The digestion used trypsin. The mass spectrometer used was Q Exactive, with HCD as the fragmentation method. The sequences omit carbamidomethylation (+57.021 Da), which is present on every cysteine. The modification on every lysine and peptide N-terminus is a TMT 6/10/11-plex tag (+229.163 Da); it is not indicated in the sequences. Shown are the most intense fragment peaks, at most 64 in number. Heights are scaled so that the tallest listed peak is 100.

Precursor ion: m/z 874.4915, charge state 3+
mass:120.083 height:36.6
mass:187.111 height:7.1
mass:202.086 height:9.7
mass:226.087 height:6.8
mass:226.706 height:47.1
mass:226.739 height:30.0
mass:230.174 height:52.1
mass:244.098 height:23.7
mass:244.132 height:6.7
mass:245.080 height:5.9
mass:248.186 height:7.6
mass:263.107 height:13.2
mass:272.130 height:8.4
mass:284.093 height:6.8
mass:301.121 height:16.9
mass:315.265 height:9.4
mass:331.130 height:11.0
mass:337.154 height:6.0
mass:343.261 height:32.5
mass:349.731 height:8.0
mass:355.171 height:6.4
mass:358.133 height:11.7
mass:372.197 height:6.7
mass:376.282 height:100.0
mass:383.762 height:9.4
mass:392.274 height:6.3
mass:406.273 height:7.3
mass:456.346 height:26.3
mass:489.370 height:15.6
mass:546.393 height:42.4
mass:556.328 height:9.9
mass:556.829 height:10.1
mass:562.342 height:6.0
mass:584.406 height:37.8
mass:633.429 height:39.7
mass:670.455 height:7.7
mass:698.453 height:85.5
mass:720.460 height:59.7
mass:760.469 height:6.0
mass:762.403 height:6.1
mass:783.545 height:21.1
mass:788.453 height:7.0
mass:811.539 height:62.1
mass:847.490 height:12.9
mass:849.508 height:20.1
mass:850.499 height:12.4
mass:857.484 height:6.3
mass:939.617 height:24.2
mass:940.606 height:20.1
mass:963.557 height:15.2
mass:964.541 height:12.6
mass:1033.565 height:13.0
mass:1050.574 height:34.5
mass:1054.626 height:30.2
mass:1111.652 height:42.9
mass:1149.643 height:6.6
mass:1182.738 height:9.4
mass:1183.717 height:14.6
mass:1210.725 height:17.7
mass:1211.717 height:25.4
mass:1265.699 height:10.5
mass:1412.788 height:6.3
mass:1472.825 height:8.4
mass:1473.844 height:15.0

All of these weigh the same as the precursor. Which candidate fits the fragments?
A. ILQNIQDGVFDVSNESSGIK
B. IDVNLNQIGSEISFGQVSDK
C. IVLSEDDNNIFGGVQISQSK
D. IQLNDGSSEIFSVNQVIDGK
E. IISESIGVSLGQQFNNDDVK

ILQNIQDGVFDVSNESSGIK, listed as A. Matches (b and y ions) = 19 for A, 3 for B, 2 for C, 5 for D and 3 for E.

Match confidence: firm
Annotated peaks:
  120.083 imm(F)
  187.111 int. VS
  202.086 int. SN
  230.174 tag ion
  244.098 int. QD
  263.107 int. FD
  272.130 int. DGV
  301.121 int. QDG
  315.265 a1
  331.130 int. SNE
  343.261 b1
  376.282 y1
  456.346 b2
  489.370 y2
  546.393 y3
  584.406 b3
  633.429 y4
  670.455 a4
  698.453 b4
  720.460 y5
  783.545 a5
  811.539 b5
  849.508 y6
  850.499 y6 isotope
  939.617 b6
  940.606 b6 isotope
  963.557 y7
  1033.565 y8-NH3
  1050.574 y8
  1054.626 b7
  1111.652 b8
  1149.643 y9
  1182.738 a9
  1210.725 b9
  1211.717 b9 isotope
  1472.825 b11